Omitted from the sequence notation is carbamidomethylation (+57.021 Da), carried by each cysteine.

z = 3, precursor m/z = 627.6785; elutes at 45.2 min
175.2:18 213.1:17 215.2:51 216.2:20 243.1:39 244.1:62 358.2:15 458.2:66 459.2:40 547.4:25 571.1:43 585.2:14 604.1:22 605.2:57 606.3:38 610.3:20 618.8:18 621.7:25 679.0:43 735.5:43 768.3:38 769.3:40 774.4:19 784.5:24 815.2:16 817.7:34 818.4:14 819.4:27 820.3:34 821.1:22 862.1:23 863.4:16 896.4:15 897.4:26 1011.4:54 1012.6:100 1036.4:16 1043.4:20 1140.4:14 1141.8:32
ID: AGLGILHDIEGIRYEPK
Match confidence: strong, 90%
PTMs: none | Molecular formula: C85H137N23O25 | Explained intensity: 25% | Bond coverage: 7 of 16 | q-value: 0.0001 | Protein: tRNA N6-adenosine threonylcarbamoyltransferase, mitochondrial (OSGEPL1, Q9H4B0) | Residues: 373-389 | Organism: Homo sapiens | Order not shown by the fragments: G4-I5, D8-E15, P16-K17
Annotated peaks: y2 at 244.1; y14^3+ at 547.4; y15^3+ at 585.2; y16^3+ at 604.1; y10^2+ at 610.3; p-18^3+ at 621.7; y11^2+ at 679.0; y12^2+ at 735.5; b15^2+ at 819.4; y14^2+ at 820.3

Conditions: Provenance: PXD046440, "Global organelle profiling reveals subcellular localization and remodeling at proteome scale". The study's record names Homo sapiens and Human coronavirus OC43. For digestion, trypsin was used. Fragmentation: HCD; instrument: Orbitrap Fusion Lumos. Fragments were measured at unit resolution, so match them within 0.5 m/z.